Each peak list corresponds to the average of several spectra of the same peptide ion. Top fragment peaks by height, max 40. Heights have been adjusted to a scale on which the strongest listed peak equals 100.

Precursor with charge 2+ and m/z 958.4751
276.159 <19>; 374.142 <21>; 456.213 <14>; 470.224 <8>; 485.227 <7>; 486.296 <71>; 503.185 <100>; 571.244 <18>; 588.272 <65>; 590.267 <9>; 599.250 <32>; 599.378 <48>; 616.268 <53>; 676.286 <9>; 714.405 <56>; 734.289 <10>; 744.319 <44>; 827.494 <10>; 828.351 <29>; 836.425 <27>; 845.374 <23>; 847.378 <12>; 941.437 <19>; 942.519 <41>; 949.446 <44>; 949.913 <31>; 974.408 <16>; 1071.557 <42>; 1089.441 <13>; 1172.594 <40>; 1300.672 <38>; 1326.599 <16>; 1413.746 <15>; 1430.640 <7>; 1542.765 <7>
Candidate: MNQEIQTEDIDLPLTR
Confidence: near certain
Next best: none found
Calculated monoisotopic mass: 1914.9357 Da
Protein's organism: Zea mays
Peak assignments:
* 276.159 = y2
* 374.142 = b3
* 485.227 = int. NQEI
* 486.296 = y4
* 503.185 = b4
* 588.272 = a5
* 599.250 = b5-NH3
* 599.378 = y5
* 616.268 = b5
* 714.405 = y6
* 744.319 = b6
* 827.494 = y7
* 828.351 = b7-NH3
* 845.374 = b7
* 942.519 = y8
* 949.446 = parent-H2O 2+
* 974.408 = b8
* 1071.557 = y9
* 1089.441 = b9
* 1172.594 = y10
* 1300.672 = y11
* 1413.746 = y12
* 1430.640 = b12
* 1542.765 = y13

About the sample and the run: The sample under study is from Zea mays. Fragmented by CID.